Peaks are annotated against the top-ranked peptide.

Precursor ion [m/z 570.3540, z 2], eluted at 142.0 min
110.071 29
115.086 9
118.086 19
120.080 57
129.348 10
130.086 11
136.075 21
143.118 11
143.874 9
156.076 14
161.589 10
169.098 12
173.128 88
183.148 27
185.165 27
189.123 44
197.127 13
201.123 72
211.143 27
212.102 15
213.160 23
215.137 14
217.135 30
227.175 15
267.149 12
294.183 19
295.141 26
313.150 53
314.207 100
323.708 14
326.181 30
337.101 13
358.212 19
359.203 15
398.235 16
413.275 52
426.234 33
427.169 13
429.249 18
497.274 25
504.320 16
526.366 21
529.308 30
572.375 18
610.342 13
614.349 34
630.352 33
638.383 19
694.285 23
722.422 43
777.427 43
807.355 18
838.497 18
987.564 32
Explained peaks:
118.09: y1+
189.12: y2+
614.35: y6+
201.12: b2+
314.21: b3+
413.28: b4+
838.50: b8+
173.13: a2+
295.14: internal PNT-H2O
313.15: internal PNT
426.23: internal IPNT
497.27: internal PNTLA
Candidates, best first:
  SLLVIPNTLAV (confident, 99%)
PTMs: none
Formula: C53H94N12O15
Calculated monoisotopic mass: 1138.6962 Da
Explained intensity: 40%
Protein: T-complex protein 1 subunit alpha (TCP1, P17987)
Protein's organism: Homo sapiens
Neutral mass: 1138.693 Da
Peptide ends: one end was not made by the enzyme
Stretches of unproven order: S1-L2, P6-T8

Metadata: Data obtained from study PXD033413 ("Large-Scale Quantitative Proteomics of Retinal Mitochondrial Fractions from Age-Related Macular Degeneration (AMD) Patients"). Source organism: Homo sapiens. The sample: material: retinal pigment epithelium, organelle-enriched fraction; clinical group: early AMD (Minnesota Grading System stage 2). enzyme=trypsin. Note that the instrument was Orbitrap Fusion Lumos.